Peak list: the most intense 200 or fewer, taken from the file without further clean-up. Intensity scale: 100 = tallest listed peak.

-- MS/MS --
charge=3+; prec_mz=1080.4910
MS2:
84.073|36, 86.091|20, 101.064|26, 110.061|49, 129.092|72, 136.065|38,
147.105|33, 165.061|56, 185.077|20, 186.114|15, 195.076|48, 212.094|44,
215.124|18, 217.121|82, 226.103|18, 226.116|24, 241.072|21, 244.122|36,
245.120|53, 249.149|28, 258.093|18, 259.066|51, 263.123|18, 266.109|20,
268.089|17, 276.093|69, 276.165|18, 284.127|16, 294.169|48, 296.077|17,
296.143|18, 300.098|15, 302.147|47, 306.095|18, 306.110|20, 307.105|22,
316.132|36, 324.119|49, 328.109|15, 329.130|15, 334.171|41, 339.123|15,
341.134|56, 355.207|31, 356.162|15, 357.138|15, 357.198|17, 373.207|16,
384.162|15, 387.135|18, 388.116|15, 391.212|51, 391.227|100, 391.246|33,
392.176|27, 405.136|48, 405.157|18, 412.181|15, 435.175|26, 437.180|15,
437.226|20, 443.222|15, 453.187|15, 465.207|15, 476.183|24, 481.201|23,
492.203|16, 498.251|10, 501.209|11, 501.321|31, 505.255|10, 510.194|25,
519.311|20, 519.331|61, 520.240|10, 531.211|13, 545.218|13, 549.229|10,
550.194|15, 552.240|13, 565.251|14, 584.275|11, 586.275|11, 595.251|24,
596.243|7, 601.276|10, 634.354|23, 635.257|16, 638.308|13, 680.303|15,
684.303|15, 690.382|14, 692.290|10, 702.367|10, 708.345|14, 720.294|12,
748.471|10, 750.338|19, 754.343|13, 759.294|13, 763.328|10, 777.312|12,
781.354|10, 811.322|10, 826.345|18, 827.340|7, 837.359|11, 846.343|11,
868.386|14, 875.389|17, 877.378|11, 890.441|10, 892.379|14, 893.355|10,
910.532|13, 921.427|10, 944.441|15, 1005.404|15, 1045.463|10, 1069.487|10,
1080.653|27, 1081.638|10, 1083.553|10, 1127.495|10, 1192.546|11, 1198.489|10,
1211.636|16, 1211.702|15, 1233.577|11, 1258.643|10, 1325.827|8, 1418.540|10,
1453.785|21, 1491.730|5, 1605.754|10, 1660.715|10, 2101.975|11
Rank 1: M(+15.99)QEAS(+79.97)NGKDTM(+15.99)TGHWEIMGLYIDKPFK 0.35; M(+15.99)QEASNGKDT(+79.97)M(+15.99)TGHWEIMGLYIDKPFK 0.25; M(+15.99)QEASNGKDTM(+15.99)T(+79.97)GHWEIMGLYIDKPFK 0.25; something unlisted 0.15
The site of the modification is ambiguous.
Protein match: Phosphopentomutase (drm, P46353)
Position in protein: 78-104
Protein's organism: Bacillus subtilis
Peak annotations, taking the likeliest candidate:
| m/z | ion |
|---|---|
| 258.093 | b2-H2O |
| 387.135 | b3-H2O |
| 388.116 | b3-NH3 |
| 391.227 | y3 |
| 405.136 | b3 |
| 412.181 | b4-CH4SO |
| 476.183 | b4 |
| 501.321 | y4-H2O |
| 519.331 | y4 |
| 634.354 | y5 |
| 1211.636 | y10 |
| 1233.577 | y21-NH3++ |
| 1453.785 | y12 |

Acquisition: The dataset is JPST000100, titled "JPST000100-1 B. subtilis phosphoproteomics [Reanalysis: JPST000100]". The sample was prepared from Bacillus subtilis. The protein sample was treated with trypsin for digestion. Run on TripleTOF 5600.